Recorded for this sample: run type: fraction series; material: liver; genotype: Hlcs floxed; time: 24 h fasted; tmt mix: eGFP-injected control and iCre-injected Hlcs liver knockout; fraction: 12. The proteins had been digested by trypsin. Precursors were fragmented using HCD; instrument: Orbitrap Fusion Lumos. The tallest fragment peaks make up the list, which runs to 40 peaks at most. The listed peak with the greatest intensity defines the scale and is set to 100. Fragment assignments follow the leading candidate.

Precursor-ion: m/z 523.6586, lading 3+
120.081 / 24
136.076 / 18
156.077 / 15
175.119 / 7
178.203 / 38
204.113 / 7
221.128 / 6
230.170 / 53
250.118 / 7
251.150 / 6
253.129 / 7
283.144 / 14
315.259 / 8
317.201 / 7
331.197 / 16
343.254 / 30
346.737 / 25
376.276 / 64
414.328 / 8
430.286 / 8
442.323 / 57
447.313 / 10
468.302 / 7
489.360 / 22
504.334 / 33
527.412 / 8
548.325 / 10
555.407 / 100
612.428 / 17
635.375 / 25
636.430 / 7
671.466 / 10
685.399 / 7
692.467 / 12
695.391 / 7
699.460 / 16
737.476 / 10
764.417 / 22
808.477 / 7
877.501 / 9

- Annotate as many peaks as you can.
  230.17 whole tag | 251.15 internal IH | 315.26 a1 | 343.25 b1 | 346.74 b4^2 | 376.28 y1 | 414.33 a2 | 430.29 y2-NH3 | 442.32 b2 | 447.31 y2 | 504.33 y3 | 527.41 a3 | 555.41 b3 | 635.38 y4 | 692.47 b4 | 764.42 y5 | 877.50 y6

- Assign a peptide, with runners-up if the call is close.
  1. [TMT6plex]-IVIHLEMGAK[TMT6plex] (firm, 99%)